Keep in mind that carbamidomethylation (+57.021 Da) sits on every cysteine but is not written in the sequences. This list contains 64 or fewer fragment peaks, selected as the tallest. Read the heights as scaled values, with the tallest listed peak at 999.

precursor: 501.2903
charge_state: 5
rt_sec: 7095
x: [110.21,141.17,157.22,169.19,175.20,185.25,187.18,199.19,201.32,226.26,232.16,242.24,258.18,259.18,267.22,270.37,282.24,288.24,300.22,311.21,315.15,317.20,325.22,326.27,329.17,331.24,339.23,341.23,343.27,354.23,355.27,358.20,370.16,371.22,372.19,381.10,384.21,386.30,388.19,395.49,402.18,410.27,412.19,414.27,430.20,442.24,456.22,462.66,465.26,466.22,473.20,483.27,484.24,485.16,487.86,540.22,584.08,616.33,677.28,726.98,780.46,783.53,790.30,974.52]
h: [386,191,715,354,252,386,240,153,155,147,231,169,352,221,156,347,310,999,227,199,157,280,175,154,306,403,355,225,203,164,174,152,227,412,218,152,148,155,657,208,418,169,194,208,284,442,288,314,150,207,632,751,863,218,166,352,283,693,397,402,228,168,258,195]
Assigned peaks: y1+ 175.20; y2+ 288.24; y4+ 540.22; y5+ 677.28; y5++ 339.23; y6+ 790.30; y8+ 974.52; y8++ 487.86; y12++ 726.98; y13++ 783.53; b2+ 185.25; b4+ 371.22; b5+ 442.24; y3-NH3+ 386.30; a5+ 414.27; a2+ or y1-H2O+ 157.22; imm. H 110.21
Peptide matches:
1. AIADAITPALLHEVIAILHHDLR | confident
Error: +1.3 ppm
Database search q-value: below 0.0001

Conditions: Organism of origin: Salmonella phage SPN3US. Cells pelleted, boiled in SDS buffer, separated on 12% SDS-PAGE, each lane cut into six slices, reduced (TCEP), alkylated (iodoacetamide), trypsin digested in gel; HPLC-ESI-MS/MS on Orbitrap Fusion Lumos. Sample details: material: cells; medium: M9CA medium with glucose. Cleaved with trypsin. The mass spectrometer used for acquisition was Orbitrap Fusion Lumos. Fragment tolerance: 0.5 m/z.